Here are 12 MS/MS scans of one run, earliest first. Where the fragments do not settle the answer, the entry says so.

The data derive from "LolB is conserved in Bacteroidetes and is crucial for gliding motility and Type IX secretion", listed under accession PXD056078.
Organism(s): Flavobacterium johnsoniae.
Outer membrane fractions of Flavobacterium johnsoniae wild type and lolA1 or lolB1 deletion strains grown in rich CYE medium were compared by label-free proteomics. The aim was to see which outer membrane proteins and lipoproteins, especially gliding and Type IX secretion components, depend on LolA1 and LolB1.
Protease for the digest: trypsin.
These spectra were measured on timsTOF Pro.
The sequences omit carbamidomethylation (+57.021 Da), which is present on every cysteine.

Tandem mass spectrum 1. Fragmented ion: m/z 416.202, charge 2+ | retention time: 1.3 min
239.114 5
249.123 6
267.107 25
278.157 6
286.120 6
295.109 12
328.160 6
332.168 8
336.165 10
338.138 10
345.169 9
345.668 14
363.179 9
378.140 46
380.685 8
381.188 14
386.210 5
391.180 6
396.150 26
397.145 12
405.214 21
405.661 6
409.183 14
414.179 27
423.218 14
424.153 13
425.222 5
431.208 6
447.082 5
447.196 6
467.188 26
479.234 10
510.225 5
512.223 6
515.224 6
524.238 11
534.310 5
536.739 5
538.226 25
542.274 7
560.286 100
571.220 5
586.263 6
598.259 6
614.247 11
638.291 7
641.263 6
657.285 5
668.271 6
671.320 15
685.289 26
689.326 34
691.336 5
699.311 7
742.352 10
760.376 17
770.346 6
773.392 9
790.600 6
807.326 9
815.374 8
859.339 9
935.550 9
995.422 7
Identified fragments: y3 +EFK at 423.218, y4 +H at 560.286, y5 +E at 689.326, y5++ at 345.169, y6 +A at 760.376, y6++ at 380.685, b4 at 409.183, b5 +E at 538.226, b6 +F at 685.289, y3-H2O at 405.214, y4-H2O at 542.274, y5-H2O at 671.320, y5-H2O++ at 336.165, y6-H2O at 742.352, b4-H2O at 391.180, a4 at 381.188, internal-EHE-H2O at 378.140, internal-EHE at 396.150, internal-HEF at 414.179, internal-AEHE at 467.188
Putative IDs:
1. AAEHEFK: 0.99
Monoisotopic mass: 830.3923 Da | Bonds covered: 6 of 6 | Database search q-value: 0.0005 | Organism: Flavobacterium johnsoniae

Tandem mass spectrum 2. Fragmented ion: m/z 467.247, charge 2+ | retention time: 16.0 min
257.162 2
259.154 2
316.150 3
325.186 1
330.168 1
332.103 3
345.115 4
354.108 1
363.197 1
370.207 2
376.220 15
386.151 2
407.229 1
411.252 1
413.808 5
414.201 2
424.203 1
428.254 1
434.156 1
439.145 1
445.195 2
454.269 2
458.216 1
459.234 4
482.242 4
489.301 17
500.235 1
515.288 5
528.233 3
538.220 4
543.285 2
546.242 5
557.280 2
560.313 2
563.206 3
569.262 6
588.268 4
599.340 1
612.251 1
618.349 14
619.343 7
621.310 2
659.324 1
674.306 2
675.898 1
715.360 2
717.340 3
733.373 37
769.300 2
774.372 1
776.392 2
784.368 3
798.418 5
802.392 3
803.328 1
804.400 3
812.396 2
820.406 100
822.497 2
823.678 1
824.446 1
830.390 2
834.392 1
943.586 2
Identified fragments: y3 +TQK at 376.220, y4 +L at 489.301, y5 +E at 618.349, y6 +D at 733.373, y7 +S at 820.406, b3 +ISD at 316.150, b4 +E at 445.195, b6 +LT at 659.324, y2-H2O at 257.162, y6-H2O at 715.360, y7-H2O at 802.392
Putative IDs:
1. ISDELTQK: 0.99
Monoisotopic mass: 932.4815 Da | Bonds covered: 6 of 7 | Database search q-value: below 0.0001 | Organism: Flavobacterium johnsoniae

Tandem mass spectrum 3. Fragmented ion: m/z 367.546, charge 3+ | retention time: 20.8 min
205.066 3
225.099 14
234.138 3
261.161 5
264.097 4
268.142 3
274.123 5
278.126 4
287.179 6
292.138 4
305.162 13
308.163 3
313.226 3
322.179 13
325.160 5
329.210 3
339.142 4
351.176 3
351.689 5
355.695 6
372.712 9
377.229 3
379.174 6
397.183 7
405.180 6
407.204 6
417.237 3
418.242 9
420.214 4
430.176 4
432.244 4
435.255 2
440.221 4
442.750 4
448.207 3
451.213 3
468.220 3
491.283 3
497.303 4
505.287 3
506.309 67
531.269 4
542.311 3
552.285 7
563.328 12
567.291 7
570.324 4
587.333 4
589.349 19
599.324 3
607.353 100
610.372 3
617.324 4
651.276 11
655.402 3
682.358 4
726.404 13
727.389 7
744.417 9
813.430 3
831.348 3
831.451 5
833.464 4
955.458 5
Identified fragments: y4 at 506.309, y5 +T at 607.353, y6 +H at 744.417, y6++ at 372.712, y7 +S at 831.451, y2-NH3 at 305.162, y3-NH3 at 418.242, y5-H2O at 589.349, y6-H2O at 726.404, y6-NH3 at 727.389, internal-SH at 225.099, internal-IF at 261.161, internal-ASHT at 397.183
Putative IDs:
1. VVASHTAIFR: 0.90
Monoisotopic mass: 1099.6138 Da | Bonds covered: 4 of 9 | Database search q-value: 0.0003

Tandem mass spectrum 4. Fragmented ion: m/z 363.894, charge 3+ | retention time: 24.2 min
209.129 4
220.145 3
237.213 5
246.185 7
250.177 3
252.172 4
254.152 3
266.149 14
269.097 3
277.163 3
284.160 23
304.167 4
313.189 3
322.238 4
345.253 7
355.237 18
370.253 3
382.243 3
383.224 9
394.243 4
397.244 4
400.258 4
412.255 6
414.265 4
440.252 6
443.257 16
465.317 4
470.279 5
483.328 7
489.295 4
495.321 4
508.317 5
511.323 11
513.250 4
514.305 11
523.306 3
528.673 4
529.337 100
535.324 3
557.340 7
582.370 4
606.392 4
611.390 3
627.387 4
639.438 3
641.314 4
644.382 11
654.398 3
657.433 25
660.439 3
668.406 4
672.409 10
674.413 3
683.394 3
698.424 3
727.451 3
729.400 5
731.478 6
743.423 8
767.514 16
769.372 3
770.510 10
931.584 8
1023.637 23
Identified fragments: y2 +VK at 246.185, y3 +V at 345.253, y5 +PS at 529.337, y6 +K at 657.433, y7 +I at 770.510, y4-H2O at 414.265, y5-H2O at 511.323, internal-PSV-H2O at 266.149, internal-PSV at 284.160, internal-KPS at 313.189, internal-KPSV at 412.255
Putative IDs:
1. TAFIKPSVVK: 0.99
Monoisotopic mass: 1088.6594 Da | Bonds covered: 5 of 9 | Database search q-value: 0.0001 | Organism: Flavobacterium johnsoniae

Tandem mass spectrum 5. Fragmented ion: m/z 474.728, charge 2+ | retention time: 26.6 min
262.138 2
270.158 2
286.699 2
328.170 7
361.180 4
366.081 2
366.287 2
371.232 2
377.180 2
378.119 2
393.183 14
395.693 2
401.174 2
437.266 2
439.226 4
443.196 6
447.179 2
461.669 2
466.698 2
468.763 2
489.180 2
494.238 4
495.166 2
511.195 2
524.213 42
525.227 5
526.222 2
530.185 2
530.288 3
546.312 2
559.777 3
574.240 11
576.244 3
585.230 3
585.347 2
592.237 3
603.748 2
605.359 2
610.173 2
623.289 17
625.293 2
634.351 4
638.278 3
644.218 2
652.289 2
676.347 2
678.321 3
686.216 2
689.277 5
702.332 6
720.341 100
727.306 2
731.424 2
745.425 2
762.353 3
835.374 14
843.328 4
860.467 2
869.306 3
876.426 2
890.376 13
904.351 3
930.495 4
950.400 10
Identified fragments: y2 +DK at 262.138, y3 +M at 393.183, y4 +M at 524.213, y5 +V at 623.289, y6 +P at 720.341, y7 +D at 835.374, y6-H2O at 702.332, internal-PVM at 328.170, internal-DPVM at 443.196, internal-PVMMD at 574.240
Putative IDs:
1. LDPVMMDK: 0.99
Monoisotopic mass: 947.4456 Da | Bonds covered: 6 of 7 | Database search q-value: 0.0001

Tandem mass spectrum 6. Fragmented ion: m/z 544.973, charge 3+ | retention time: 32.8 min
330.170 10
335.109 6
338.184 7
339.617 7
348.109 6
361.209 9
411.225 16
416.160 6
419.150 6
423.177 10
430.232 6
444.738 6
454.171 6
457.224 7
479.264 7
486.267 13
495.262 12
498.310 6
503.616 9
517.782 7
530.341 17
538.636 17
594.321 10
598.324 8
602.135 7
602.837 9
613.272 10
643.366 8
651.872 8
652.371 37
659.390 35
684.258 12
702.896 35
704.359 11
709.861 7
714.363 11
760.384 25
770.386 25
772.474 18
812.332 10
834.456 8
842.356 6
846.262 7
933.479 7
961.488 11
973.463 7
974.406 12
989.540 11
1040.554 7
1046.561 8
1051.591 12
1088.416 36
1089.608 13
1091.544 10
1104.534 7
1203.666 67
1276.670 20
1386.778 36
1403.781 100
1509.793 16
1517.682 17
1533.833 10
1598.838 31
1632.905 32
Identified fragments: y4 at 530.341, y5 +E at 659.390, y6 +I at 772.474, y8++ +DF at 517.782, y10 +EI at 1276.670, y12 +KE at 1533.833, b6 at 714.363, p at 1632.905
Putative IDs:
1. VKEEIDFIENIRK: 0.85
Monoisotopic mass: 1631.8883 Da | Bonds covered: 7 of 12 | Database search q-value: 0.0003 | Organism: Flavobacterium johnsoniae
Probably co-isolated: DLTVLTTKGAENLEK/3 at m/z 544.63, with b6 at 643.366, y7 at 760.384, y11 at 1203.666, y13 at 1403.781

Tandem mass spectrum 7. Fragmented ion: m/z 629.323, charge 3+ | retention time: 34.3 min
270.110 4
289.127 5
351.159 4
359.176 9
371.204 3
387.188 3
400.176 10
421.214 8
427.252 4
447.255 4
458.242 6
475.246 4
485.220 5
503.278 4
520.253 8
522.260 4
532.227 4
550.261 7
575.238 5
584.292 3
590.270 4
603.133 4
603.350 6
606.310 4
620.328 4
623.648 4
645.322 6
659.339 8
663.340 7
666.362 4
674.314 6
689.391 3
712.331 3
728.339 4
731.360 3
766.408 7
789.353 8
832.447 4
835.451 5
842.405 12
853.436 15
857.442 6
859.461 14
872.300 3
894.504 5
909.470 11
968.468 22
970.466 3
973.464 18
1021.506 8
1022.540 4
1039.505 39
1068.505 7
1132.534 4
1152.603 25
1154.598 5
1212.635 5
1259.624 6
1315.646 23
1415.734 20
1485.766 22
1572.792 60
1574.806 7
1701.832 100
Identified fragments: y4 at 475.246, y5 +K at 603.350, y6 +Y at 766.408, y7 +S at 853.436, y8 +D at 968.468, y9 +A at 1039.505, y9++ at 520.253, y10 +L at 1152.603, y11 +Y at 1315.646, y13 +AV at 1485.766, y14 +S at 1572.792, y15 +E at 1701.832, y9-H2O at 1021.506, y15-H2O++ at 842.405, p-NH3+++ at 623.648, internal-ESAV at 387.188
Putative IDs:
1. ALESAVYLADSYKVNDK: 0.99
Monoisotopic mass: 1884.9469 Da | Bonds covered: 11 of 16 | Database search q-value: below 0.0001 | Organism: Flavobacterium johnsoniae

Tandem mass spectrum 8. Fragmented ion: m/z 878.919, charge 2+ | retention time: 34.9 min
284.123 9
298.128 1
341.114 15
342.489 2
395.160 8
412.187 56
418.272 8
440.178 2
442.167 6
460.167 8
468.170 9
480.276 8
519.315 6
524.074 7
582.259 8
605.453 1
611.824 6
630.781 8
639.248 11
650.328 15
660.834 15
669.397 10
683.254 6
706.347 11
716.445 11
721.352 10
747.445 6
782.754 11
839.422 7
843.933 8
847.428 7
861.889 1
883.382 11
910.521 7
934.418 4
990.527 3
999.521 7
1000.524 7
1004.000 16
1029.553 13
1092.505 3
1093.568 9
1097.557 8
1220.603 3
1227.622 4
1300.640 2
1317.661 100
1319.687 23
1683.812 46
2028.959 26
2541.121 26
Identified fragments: y4 at 418.272, y5 +T at 519.315, y9 at 990.527, y11 +ET at 1220.603, y12 +P at 1317.661, b3 +[Gln->pyro-Glu]-QDN at 341.114, b4 +V at 440.178, y12-NH3 at 1300.640, y12-H2O++ at 650.328, a4 at 412.187, internal-TDEN at 460.167
Putative IDs:
1. [Gln->pyro-Glu]-QDNVPETDENITGLTK: 0.90
Monoisotopic mass: 1755.8163 Da | Bonds covered: 6 of 15 | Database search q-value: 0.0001 | Organism: Flavobacterium johnsoniae

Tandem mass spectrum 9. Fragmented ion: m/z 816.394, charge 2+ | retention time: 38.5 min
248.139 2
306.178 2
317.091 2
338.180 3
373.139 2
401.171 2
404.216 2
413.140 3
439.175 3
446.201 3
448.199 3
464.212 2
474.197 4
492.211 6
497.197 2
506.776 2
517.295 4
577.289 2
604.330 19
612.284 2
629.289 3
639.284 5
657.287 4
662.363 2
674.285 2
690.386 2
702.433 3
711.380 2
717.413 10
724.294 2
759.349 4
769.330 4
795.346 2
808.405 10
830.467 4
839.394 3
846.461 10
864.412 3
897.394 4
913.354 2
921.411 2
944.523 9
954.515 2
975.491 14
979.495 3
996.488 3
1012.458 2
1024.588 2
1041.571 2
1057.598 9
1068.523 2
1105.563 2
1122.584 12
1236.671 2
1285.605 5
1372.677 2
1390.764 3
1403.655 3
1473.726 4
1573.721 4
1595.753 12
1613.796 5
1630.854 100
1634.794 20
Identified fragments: y3 +EQK at 404.216, y4 +L at 517.295, y5 +S at 604.330, y6 +I at 717.413, y7 +E at 846.461, y8 +E at 975.491, y9 +F at 1122.584, y11 +SY at 1372.677, y12 +T at 1473.726, b6 at 657.287, y9-NH3 at 1105.563, b5-H2O at 492.211, b6-H2O at 639.284
Putative IDs:
1. GTTSYFEEISLEQK: 0.99
Monoisotopic mass: 1630.7726 Da | Bonds covered: 9 of 13 | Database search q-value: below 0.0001 | Organism: Flavobacterium johnsoniae

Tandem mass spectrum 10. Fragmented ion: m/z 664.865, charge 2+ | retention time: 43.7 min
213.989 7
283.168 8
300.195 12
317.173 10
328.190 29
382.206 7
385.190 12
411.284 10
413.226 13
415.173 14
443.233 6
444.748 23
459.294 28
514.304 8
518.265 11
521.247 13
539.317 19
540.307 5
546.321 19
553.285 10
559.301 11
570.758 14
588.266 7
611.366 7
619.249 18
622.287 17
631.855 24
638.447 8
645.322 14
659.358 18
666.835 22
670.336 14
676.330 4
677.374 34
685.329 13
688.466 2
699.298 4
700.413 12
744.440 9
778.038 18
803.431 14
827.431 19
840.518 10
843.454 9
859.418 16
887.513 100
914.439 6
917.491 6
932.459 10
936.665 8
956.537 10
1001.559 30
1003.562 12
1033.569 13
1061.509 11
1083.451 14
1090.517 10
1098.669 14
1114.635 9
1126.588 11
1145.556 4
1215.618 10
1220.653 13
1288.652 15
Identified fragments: y4 at 459.294, y5 +S at 546.321, y6 +M at 677.374, y8 +PI at 887.513, y9 +N at 1001.559, y10 +I at 1114.635, b3 +DVI at 328.190, y6-H2O at 659.358, a3 at 300.195
Putative IDs:
1. DVINPIMSLQAK: 0.50
2. DVINPIMSIQAK: 0.50

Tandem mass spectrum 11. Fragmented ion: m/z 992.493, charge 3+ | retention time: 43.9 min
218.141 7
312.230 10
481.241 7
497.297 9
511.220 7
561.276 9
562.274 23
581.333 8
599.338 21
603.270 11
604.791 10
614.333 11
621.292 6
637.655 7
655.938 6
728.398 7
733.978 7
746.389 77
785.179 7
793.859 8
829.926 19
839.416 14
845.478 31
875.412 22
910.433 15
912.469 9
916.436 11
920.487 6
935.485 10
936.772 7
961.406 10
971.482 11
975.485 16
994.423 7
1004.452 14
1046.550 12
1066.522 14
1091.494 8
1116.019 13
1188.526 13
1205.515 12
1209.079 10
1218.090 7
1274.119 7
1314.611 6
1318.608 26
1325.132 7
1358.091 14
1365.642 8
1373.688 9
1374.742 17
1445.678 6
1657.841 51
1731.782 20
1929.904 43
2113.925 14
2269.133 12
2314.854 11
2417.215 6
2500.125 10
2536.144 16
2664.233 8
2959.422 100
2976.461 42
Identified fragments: y8 at 875.412, y9 +E at 1004.452, y10 +S at 1091.494, y11 +N at 1205.515, y11++ at 603.270, y12 +L at 1318.608, y16 at 1731.782, y18 +PT at 1929.904, y25 at 2664.233, b3 +VLV at 312.230, b6 +ETG at 599.338, b8 +FV at 845.478, b10 +SN at 1046.550, b13 +PTE at 1373.688, b16 +GNI at 1657.841, y20-NH3 at 2113.925, y23-NH3++ at 1209.079, b6-H2O at 581.333, b7-H2O at 728.398, b22-H2O at 2269.133
Putative IDs:
1. VLVETGFVSNPTEGNILNSEEGQDDIAK: 0.90
Monoisotopic mass: 2974.4407 Da | Bonds covered: 11 of 27 | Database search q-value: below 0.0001 | Organism: Flavobacterium johnsoniae

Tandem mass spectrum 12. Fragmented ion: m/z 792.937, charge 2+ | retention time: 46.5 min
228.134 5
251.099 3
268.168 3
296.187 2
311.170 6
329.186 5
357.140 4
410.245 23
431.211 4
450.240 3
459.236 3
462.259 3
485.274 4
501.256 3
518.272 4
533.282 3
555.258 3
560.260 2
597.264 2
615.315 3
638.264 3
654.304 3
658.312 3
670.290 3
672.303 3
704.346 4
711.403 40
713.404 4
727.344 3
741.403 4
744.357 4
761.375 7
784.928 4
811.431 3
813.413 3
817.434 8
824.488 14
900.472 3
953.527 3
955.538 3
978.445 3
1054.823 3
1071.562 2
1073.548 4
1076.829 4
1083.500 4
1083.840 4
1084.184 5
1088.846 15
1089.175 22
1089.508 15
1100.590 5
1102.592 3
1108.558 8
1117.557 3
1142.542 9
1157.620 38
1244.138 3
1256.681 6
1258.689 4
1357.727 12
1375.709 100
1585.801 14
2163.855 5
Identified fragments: y6 at 711.403, y7 +L at 824.488, y8 +E at 953.527, y9 +F at 1100.590, y10 +G at 1157.620, y11 +V at 1256.681, y12 +T at 1357.727, b2 +NL at 228.134, b3 +T at 329.186, b5 +VG at 485.274, b7 +FE at 761.375, b3-H2O at 311.170, b4-H2O at 410.245, b6-NH3 at 615.315, b7-NH3 at 744.357
Putative IDs:
1. NLTVGFELPQEPLK: 0.99
Monoisotopic mass: 1583.8559 Da | Bonds covered: 7 of 13 | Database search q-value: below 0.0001 | Organism: Flavobacterium johnsoniae